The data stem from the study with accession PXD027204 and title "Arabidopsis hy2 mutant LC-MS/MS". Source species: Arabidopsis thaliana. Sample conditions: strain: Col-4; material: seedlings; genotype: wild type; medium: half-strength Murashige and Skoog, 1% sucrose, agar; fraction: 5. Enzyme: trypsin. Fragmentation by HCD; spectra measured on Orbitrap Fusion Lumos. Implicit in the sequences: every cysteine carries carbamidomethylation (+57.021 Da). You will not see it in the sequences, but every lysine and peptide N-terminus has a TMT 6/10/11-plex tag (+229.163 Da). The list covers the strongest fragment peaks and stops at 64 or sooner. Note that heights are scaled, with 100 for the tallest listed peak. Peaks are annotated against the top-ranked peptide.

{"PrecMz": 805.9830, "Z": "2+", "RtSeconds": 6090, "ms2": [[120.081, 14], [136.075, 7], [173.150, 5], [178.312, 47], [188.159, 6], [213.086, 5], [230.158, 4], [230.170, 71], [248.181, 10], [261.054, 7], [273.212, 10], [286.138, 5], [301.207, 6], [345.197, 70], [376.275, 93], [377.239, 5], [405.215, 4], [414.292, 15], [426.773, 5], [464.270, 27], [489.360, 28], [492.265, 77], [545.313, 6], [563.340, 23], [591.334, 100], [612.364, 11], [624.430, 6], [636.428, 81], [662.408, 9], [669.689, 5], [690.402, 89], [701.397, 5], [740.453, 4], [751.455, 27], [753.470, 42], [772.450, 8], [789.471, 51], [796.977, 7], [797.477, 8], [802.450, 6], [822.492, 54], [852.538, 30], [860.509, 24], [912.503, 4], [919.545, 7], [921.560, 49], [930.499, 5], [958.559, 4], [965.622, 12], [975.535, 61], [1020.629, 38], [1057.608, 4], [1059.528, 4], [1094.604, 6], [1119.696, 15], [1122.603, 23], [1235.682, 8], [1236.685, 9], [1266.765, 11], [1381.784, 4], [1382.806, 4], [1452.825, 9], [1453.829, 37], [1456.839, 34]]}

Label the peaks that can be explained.
376.275: y1, 489.360: y2, 636.428: y3, 751.455: y4, 822.492: y5, 921.560: y6, 1020.629: y7, 1119.696: y8, 1266.765: y9, 345.197: b1, 492.265: b2, 591.334: b3, 690.402: b4, 789.471: b5, 860.509: b6, 975.535: b7, 1122.603: b8, 1235.682: b9, 464.270: a2, 563.340: a3, 662.408: a4, 1094.604: a8, 796.977: precursor-H2O^2, 286.138: int(VAD), 120.081: F immonium, 230.170: cleaved tag, 797.477: precursor-H2O^2+i, 1236.685: b9+i

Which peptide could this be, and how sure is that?
DFVVVADFIK
How sure: very strong
Competing matches: none

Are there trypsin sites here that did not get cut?
Count: 0.

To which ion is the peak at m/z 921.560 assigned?
m/z 921.560, ion y6, the last 6 residues (VADFIK), charge 1+.

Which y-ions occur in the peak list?
y1, y2, y3, y4, y5, y6, y7, y8 and y9.